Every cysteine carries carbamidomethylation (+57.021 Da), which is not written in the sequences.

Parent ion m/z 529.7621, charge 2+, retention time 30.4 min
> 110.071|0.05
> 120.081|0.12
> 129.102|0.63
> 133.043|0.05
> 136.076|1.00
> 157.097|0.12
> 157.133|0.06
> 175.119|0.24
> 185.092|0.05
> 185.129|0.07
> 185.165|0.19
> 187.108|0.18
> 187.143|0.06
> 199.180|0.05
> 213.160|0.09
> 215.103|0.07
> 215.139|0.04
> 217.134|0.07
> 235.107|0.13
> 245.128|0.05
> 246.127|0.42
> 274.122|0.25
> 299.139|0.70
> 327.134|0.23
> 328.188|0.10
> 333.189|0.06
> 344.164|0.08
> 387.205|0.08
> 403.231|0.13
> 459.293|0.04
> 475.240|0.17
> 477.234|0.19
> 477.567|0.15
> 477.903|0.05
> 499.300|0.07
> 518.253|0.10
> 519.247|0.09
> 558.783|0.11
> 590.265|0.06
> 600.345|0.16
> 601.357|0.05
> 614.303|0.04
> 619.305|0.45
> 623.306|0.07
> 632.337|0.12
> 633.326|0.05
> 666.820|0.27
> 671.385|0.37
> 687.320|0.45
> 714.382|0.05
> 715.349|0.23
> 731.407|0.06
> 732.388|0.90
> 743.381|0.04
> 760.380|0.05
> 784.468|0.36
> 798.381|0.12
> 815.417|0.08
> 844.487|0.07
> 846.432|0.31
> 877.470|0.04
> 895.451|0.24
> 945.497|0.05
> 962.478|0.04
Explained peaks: 175.119 y1, 403.231 y3, 518.253 y4, 619.305 y5, 732.388 y6, 895.451 y7, 327.134 b2, 714.382 y6-18, 299.139 a2, 136.076 imm(Y)
Best match: YYLTDLDR
Match confidence: near certain
PTMs: none
Precursor error: +1.5 ppm
Intensity explained: 36%
Precursor neutral mass: 1057.510 Da
Looks chimeric with: CLIATGGIPR, charge 2, m/z 529.29; its peaks: 274.122 b2, 387.205 b3, 499.300 y5, 600.345 y6, 671.385 y7, 784.468 y8

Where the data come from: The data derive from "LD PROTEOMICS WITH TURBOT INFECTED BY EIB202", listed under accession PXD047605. Source organism: Scophthalmus maximus. Recorded for this sample: material: liver lipid droplets; time: 48 hours post-injection; treatment: PBS injection (control). Protease: trypsin. Mass spectrometer Q Exactive HF, fragmentation HCD.